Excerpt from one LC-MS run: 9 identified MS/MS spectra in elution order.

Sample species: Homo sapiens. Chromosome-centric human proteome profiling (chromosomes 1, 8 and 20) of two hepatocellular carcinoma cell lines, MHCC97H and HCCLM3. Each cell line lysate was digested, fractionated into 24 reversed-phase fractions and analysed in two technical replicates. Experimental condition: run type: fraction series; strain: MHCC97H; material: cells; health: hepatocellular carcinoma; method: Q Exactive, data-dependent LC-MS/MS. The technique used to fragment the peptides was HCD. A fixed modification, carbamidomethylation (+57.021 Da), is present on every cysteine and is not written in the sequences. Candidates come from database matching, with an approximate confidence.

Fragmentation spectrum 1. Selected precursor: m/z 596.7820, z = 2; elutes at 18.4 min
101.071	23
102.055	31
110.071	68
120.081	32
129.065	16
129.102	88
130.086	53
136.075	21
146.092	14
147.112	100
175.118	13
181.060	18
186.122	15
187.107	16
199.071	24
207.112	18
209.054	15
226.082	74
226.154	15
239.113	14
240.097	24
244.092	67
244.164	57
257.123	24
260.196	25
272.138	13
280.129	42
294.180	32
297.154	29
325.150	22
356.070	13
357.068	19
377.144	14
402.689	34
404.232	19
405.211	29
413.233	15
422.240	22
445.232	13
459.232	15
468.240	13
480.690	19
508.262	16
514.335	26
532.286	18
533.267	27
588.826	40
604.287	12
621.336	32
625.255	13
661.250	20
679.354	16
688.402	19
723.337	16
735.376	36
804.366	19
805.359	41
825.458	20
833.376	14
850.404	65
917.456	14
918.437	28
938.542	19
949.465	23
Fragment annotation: 147.112 y1; 294.180 y2; 422.240 y3; 621.336 y5; 735.376 y6; 850.404 y7; 949.465 y8; 244.092 b2; 129.102 y1-H2O; 130.086 y1-NH3; 405.211 y3-NH3; 532.286 y4-H2O; 533.267 y4-NH3; 833.376 y7-NH3; 226.082 b2-H2O; 325.150 b3-H2O; 625.255 b6-H2O; 102.055 a1; 101.071 imm Q; 120.081 imm F
Leading candidate: ENVDNAQQFK, probability 99%

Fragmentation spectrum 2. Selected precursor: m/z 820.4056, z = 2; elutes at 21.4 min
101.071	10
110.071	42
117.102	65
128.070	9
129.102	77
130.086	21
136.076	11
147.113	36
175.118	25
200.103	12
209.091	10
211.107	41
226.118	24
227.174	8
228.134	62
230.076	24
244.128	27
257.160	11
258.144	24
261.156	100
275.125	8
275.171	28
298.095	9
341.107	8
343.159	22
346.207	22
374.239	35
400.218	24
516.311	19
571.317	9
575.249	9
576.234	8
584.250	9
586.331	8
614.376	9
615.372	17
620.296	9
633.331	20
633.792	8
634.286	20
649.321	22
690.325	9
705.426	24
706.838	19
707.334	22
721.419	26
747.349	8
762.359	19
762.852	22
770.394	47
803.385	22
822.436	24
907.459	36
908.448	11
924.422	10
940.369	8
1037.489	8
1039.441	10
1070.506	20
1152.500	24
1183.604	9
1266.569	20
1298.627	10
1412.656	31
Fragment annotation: 147.113 y1; 261.156 y2; 374.239 y3; 633.331 y5; 770.394 y6; 907.459 y7; 1070.506 y8; 1183.604 y9; 649.321 y10^2; 1412.656 y11; 706.838 y11^2; 228.134 b2; 343.159 b3; 584.250 b9^2; 1266.569 b10; 633.792 b10^2; 690.325 b11^2; 747.349 b12^2; 129.102 y1-H2O; 130.086 y1-NH3; 244.128 y2-NH3; 762.359 y12-NH3^2; 211.107 b2-NH3; 575.249 b9-H2O^2; 230.076 int. N[Deamidated]N; 275.125 int. HH; 298.095 int. HC; 101.071 imm Q; 110.071 imm H; 136.076 imm Y; 707.334 y11^2 M+1
Leading candidate: VQN[Deamidated]NLYHHCVINK, probability 90%; VQNN[Deamidated]LYHHCVINK, probability 5%
Same sequence; the site is what is uncertain.

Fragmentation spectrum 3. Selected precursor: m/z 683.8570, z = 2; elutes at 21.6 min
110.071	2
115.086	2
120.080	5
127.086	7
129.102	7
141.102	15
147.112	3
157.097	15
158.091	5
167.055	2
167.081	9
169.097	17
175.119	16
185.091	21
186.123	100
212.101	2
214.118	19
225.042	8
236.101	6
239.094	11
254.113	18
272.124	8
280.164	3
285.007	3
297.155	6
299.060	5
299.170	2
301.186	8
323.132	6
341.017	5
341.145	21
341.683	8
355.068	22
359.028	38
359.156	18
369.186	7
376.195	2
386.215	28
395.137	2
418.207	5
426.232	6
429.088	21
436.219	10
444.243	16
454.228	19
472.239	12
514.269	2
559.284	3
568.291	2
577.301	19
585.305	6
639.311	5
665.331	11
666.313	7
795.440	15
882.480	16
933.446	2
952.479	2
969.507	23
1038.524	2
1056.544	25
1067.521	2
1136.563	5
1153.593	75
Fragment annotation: 175.119 y1; 386.215 y3; 514.269 y4; 585.305 y5; 341.683 y6^2; 795.440 y7; 882.480 y8; 969.507 y9; 1056.544 y10; 1153.593 y11; 577.301 y11^2; 214.118 b2; 158.091 y1-NH3; 369.186 y3-NH3; 568.291 y5-NH3; 665.331 y6-NH3; 952.479 y9-NH3; 1038.524 y10-H2O; 1136.563 y11-NH3; 186.123 a2; 141.102 int. PA-CO; 157.097 int. PS-CO; 167.081 int. PS-H2O; 169.097 int. PA; 185.091 int. PS; 212.101 int. PN; 254.113 int. PSS-H2O; 272.124 int. PSS; 297.155 int. PAQ; 359.156 int. PSSS; 472.239 int. PSSSL
Leading candidate: NVPSSSLPAQPNR, probability 99%

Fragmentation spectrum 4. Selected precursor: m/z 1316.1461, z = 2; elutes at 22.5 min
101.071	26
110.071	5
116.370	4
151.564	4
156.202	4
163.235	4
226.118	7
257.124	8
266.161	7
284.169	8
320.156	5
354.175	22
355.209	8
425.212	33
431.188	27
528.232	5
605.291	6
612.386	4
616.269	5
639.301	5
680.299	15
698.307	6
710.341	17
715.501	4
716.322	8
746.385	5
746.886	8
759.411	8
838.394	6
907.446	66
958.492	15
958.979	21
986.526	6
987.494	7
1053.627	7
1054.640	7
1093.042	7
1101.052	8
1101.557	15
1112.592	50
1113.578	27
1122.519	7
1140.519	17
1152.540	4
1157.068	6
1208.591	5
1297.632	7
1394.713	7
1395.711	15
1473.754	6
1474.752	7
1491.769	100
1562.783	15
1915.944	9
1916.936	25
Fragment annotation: 284.169 y2; 355.209 y3; 759.411 y7; 1112.592 y10; 1394.713 y13; 1491.769 y14; 746.385 y14^2; 1562.783 y15; 1915.944 y18; 958.492 y18^2; 1101.052 y21^2; 431.188 b4; 528.232 b5; 716.322 b7; 1140.519 b11; 266.161 y2-H2O; 1473.754 y14-H2O; 1474.752 y14-NH3; 698.307 b7-H2O; 1122.519 b11-H2O; 226.118 int. QP; 257.124 int. QQ; 354.175 int. QQP; 425.212 int. PQQA; 101.071 imm Q; 110.071 imm H; 746.886 y14^2 M+1; 1101.557 y21^2 M+1
Leading candidate: SSQQPSTPQQAPPGQPQQGTFVAHK, probability 90%

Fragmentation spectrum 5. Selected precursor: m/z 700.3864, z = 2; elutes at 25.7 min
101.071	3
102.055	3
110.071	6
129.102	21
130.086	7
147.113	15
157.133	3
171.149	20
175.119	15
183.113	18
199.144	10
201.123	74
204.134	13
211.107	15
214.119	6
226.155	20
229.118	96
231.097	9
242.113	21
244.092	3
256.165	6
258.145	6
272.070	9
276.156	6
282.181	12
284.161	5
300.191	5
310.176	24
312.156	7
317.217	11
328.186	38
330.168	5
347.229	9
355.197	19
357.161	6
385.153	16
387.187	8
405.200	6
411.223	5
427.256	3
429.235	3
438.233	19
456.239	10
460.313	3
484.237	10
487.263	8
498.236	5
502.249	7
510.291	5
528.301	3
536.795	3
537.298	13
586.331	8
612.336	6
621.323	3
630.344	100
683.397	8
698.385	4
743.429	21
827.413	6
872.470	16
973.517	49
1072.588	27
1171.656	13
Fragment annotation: 147.113 y1; 276.156 y2; 405.200 y3; 630.344 y5; 743.429 y6; 872.470 y7; 973.517 y8; 487.263 y8^2; 1072.588 y9; 536.795 y9^2; 1171.656 y10; 586.331 y10^2; 229.118 b2; 328.186 b3; 427.256 b4; 528.301 b5; 129.102 y1-H2O; 130.086 y1-NH3; 258.145 y2-H2O; 387.187 y3-H2O; 612.336 y5-H2O; 211.107 b2-H2O; 310.176 b3-H2O; 510.291 b5-H2O; 102.055 a1; 201.123 a2; 300.191 a3; 171.149 int. VV-CO; 199.144 int. VV; 226.155 int. PK; 231.097 int. TE; 312.156 int. VTE-H2O; 330.168 int. VTE; 355.197 int. PKE; 429.235 int. VVTE; 484.237 int. PKEE
Leading candidate: EVVVTEIPKEEK, probability 99%

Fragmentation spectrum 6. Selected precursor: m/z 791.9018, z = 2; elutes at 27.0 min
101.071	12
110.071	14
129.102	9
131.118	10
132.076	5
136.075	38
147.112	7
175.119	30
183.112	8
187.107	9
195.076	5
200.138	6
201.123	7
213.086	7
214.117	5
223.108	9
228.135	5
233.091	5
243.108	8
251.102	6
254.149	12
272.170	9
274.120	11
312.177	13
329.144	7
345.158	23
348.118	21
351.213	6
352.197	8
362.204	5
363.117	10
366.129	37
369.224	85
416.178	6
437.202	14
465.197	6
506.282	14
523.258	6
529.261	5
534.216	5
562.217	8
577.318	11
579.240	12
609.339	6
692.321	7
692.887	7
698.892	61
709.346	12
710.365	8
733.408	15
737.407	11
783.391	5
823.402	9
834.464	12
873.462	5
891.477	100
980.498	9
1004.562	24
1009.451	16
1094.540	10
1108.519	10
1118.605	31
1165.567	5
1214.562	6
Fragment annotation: 175.119 y1; 272.170 y2; 369.224 y3; 506.282 y4; 577.318 y5; 733.408 y7; 891.477 y9; 1004.562 y10; 1118.605 y11; 609.339 y12^2; 710.365 y14^2; 251.102 b2; 366.129 b3; 465.197 b4; 579.240 b5; 692.321 b6; 351.213 y3-H2O; 352.197 y3-NH3; 873.462 y9-H2O; 233.091 b2-H2O; 348.118 b3-H2O; 562.217 b5-NH3; 223.108 a2; 437.202 a4; 783.391 parent-NH3^2; 200.138 int. NI-CO; 214.117 int. VN; 228.135 int. NI; 329.144 int. DVN; 416.178 int. SDVN; 110.071 imm H; 136.075 imm Y
Leading candidate: YSDVNIGTGVAHPPR, probability 99%

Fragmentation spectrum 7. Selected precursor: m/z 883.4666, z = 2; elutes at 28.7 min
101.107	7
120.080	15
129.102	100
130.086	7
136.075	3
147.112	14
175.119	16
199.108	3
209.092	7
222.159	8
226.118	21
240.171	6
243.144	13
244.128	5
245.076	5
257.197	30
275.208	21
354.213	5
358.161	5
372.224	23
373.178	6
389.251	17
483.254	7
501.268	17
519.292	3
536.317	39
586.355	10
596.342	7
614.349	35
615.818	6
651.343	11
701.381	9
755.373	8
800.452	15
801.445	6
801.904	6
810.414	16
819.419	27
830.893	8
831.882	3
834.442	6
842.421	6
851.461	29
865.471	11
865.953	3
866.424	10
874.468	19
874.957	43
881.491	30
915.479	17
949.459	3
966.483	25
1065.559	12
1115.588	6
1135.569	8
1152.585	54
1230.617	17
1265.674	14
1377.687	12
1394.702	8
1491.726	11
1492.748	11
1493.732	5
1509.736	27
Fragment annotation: 147.112 y1; 275.208 y2; 389.251 y3; 536.317 y4; 651.343 y5; 851.461 y7; 966.483 y8; 1065.559 y9; 1152.585 y10; 1265.674 y11; 1394.702 y12; 1509.736 y13; 755.373 y13^2; 819.419 y14^2; 257.197 b2; 372.224 b3; 501.268 b4; 614.349 b5; 701.381 b6; 800.452 b7; 915.479 b8; 1115.588 b10; 1230.617 b11; 615.818 b11^2; 1377.687 b12; 1491.726 b13; 810.414 b14^2; 129.102 y1-H2O; 130.086 y1-NH3; 519.292 y4-NH3; 834.442 y7-NH3; 949.459 y8-NH3; 1135.569 y10-NH3; 240.171 b2-NH3; 354.213 b3-H2O; 483.254 b4-H2O; 596.342 b5-H2O; 801.904 b14-NH3^2; 101.107 a1; 586.355 a5; 874.468 parent-H2O^2; 874.957 parent-NH3^2; 243.144 int. NK; 244.128 int. KD; 245.076 int. DE; 358.161 int. DEI; 120.080 imm F
Leading candidate: KKDEISVDSLDFNKK, probability 99%

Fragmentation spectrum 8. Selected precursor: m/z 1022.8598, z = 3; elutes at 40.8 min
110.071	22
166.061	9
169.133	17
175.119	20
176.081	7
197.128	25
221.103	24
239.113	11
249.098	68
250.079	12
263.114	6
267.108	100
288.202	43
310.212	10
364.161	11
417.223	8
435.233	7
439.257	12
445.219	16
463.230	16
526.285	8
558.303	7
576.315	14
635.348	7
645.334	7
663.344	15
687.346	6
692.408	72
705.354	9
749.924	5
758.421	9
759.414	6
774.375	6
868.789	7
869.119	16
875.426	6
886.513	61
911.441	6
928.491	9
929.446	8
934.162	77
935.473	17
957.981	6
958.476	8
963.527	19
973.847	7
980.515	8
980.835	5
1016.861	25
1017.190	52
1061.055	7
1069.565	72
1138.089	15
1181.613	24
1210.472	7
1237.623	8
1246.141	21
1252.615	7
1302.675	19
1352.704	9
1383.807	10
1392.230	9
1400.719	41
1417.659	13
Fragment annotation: 175.119 y1; 288.202 y2; 758.421 y6; 886.513 y7; 1383.807 y11; 692.408 y11^2; 749.924 y12^2; 963.527 y16^2; 1069.565 y18^2; 1138.089 y19^2; 1181.613 y20^2; 1246.141 y21^2; 1302.675 y22^2; 934.162 y24^3; 267.108 b2; 364.161 b3; 463.230 b4; 576.315 b5; 705.354 b6; 929.446 b8; 1061.055 y18-NH3^2; 1237.623 y21-NH3^2; 1392.230 y24-NH3^2; 249.098 b2-H2O; 445.219 b4-H2O; 558.303 b5-H2O; 687.346 b6-H2O; 774.375 b7-H2O; 911.441 b8-H2O; 239.113 a2; 435.233 a4; 1016.861 parent-H2O^3; 1017.190 parent-NH3^3; 169.133 int. PV-CO; 197.128 int. PV; 310.212 int. PVI; 439.257 int. PVIE; 526.285 int. PVIES; 663.344 int. PVIESH; 110.071 imm H
Leading candidate: EHPVIESHPDNALEDLRLDKPFPELR, probability 99%

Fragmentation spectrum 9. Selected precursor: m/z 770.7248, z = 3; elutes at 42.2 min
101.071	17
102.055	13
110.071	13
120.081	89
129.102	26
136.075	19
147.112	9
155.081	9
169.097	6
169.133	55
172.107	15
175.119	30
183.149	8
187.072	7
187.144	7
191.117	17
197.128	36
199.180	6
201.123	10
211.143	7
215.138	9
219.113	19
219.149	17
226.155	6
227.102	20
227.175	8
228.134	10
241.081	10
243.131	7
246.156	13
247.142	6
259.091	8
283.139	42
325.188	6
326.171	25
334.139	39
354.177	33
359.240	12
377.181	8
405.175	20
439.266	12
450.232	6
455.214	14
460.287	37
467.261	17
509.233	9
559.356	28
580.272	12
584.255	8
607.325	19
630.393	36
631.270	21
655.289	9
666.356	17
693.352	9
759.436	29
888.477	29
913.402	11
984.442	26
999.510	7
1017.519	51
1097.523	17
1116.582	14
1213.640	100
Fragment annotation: 175.119 y1; 246.156 y2; 359.240 y3; 460.287 y4; 559.356 y5; 630.393 y6; 759.436 y7; 888.477 y8; 1017.519 y9; 1116.582 y10; 1213.640 y11; 607.325 y11^2; 219.113 b2; 334.139 b3; 405.175 b4; 631.270 b6; 913.402 b9; 984.442 b10; 1097.523 b11; 999.510 y9-H2O; 191.117 a2; 377.181 a4; 155.081 int. PG; 169.097 int. AP; 169.133 int. PV-CO; 183.149 int. LP-CO; 187.072 int. AD; 187.144 int. TL-CO; 197.128 int. PV; 201.123 int. VT; 211.143 int. LP; 215.138 int. TL; 227.102 int. PE; 241.081 int. EE-H2O; 259.091 int. EE; 283.139 int. PGQ; 326.171 int. PVE; 354.177 int. PGQA; 455.214 int. PVEE; 467.261 int. PGQAL; 509.233 int. PEPGQ; 580.272 int. PEPGQA; 584.255 int. PVEEE; 655.289 int. PVEEEA; 101.071 imm Q; 102.055 imm E; 120.081 imm F
Leading candidate: FADAPEPGQALPVEEEAVTLAR, probability 99%